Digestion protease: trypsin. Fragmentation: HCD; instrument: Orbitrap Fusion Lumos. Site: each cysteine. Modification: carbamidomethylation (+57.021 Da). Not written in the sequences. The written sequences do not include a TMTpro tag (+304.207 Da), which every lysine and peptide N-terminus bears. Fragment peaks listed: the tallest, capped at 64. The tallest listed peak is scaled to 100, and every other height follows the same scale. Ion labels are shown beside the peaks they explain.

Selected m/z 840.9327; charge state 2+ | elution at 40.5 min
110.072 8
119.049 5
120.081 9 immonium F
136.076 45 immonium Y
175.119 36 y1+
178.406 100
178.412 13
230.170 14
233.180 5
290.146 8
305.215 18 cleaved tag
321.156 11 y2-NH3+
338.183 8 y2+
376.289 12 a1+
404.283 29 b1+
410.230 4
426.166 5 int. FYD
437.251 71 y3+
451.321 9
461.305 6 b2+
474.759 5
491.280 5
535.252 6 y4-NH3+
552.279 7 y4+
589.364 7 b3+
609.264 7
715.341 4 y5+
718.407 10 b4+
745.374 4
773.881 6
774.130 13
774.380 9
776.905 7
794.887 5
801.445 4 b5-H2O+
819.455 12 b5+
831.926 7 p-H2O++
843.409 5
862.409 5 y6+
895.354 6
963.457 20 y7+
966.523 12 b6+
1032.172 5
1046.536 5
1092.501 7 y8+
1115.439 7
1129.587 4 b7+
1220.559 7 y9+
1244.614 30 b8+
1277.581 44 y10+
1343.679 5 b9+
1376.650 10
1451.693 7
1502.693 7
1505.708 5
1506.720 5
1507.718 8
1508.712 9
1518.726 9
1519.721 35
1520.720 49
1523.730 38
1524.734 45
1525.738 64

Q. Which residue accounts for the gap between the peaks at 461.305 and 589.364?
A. The gap amounts to 128.059; the matching residue is glutamine (Q) at residue mass 128.059.

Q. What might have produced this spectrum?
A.
1. VGQETFYDVYR 99%

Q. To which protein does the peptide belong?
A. Ubiquinol-cytochrome c reductase complex assembly factor 5 (UQCC5, Q8WVI0), residues 45 to 55.

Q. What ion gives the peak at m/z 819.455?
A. The signal at m/z 819.455 is annotated b5+: the first 5 residues (VGQET), charge 1+.

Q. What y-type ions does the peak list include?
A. y1, y2, y3, y4, y5, y6, y7, y8, y9 and y10.